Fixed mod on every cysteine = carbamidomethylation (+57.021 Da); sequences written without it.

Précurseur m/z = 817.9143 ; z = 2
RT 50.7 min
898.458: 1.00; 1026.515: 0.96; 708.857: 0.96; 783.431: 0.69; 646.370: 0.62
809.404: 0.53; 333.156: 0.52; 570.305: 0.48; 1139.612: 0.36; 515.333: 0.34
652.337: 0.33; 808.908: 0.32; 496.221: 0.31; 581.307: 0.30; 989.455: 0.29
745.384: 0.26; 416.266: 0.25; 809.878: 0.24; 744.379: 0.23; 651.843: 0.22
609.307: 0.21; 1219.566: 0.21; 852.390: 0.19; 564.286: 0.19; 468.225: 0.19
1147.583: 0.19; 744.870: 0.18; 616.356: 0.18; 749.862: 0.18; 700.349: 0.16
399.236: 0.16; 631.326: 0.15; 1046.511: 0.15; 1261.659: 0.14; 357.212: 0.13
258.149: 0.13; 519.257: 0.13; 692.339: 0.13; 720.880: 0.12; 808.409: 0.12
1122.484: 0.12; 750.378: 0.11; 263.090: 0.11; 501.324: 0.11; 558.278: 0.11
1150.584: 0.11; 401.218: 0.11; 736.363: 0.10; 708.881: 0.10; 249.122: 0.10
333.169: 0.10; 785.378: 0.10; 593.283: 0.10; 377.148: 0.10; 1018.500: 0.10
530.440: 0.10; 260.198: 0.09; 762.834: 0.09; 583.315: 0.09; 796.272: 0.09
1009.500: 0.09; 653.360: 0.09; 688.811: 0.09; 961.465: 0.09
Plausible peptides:
- FANYIQDHMVLQR (0.50)
- FANYLQDHMVLQR (0.50)
Peaks accounted for under the best match:
898.458: 1.00 <y7>; 1026.515: 0.96 <y8>; 708.857: 0.96 <y11^2>; 783.431: 0.69 <y6>; 646.370: 0.62 <y5>
809.404: 0.53 <p-NH3^2>; 333.156: 0.52 <b3>; 570.305: 0.48 <y9^2>; 1139.612: 0.36 <y9>; 515.333: 0.34 <y4>
652.337: 0.33 <?>; 808.908: 0.32 <p-H2O^2>; 496.221: 0.31 <b4>; 581.307: 0.30 <a5>; 989.455: 0.29 <b8>
745.384: 0.26 <?>; 416.266: 0.25 <y3>; 809.878: 0.24 <?>; 744.379: 0.23 <y12^2>; 651.843: 0.22 <y10^2>
609.307: 0.21 <b5>; 1219.566: 0.21 <b10>; 852.390: 0.19 <b7>; 564.286: 0.19 <?>; 468.225: 0.19 <a4>
1147.583: 0.19 <?>; 744.870: 0.18 <?>; 616.356: 0.18 <?>; 749.862: 0.18 <?>; 700.349: 0.16 <y11-NH3^2>
399.236: 0.16 <y3-NH3>; 631.326: 0.15 <?>; 1046.511: 0.15 <?>; 1261.659: 0.14 <?>; 357.212: 0.13 <?>
258.149: 0.13 <?>; 519.257: 0.13 <int. NYIQ>; 692.339: 0.13 <?>; 720.880: 0.12 <?>; 808.409: 0.12 <?>
1122.484: 0.12 <?>; 750.378: 0.11 <?>; 263.090: 0.11 <?>; 501.324: 0.11 <?>; 558.278: 0.11 <?>
1150.584: 0.11 <?>; 401.218: 0.11 <?>; 736.363: 0.10 <?>; 708.881: 0.10 <?>; 249.122: 0.10 <?>
333.169: 0.10 <?>; 785.378: 0.10 <?>; 593.283: 0.10 <?>; 377.148: 0.10 <?>; 1018.500: 0.10 <?>
530.440: 0.10 <?>; 260.198: 0.09 <?>; 762.834: 0.09 <?>; 583.315: 0.09 <?>; 796.272: 0.09 <?>
1009.500: 0.09 <y8-NH3>; 653.360: 0.09 <?>; 688.811: 0.09 <?>; 961.465: 0.09 <?>

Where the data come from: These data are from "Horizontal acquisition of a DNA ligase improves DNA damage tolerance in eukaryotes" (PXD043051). Origin (species): Adineta vaga. Conditions of this sample: material: whole animal soluble protein extract. Protease used: trypsin. The peptides were measured on timsTOF Pro.